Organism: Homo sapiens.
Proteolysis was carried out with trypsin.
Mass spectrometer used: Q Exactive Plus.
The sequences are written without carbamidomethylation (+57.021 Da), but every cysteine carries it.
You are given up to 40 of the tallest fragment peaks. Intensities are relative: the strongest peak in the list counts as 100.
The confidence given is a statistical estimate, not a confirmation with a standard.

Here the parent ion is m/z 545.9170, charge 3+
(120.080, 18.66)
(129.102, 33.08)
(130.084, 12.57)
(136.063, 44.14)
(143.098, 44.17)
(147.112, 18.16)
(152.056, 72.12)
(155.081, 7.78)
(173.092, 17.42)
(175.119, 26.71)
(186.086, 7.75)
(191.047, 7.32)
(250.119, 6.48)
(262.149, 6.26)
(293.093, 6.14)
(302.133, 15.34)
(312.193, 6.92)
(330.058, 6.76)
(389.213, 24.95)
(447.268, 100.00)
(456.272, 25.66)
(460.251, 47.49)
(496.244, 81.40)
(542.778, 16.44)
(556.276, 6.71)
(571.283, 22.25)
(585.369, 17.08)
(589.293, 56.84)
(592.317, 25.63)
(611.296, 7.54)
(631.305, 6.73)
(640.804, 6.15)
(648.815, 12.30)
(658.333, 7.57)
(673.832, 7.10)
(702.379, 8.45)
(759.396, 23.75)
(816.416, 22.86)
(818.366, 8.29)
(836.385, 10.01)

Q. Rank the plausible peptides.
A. AAVGQES[Phospho]PGGLEAGNAK
Assignment confidence: very strong

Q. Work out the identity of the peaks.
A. 147.112 = y1, 389.213 = y4, 460.251 = y5, 589.293 = y6, 702.379 = y7, 759.396 = y8, 816.416 = y9, 556.276 = b6, 129.102 = y1-H2O, 130.084 = y1-NH3, 571.283 = y6-H2O, 648.815 = y14-H3PO4 2+, 836.385 = b10-H3PO4, 818.366 = precursor 2+

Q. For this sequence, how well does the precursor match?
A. Error -0.6 ppm vs. calculated m/z 545.9173.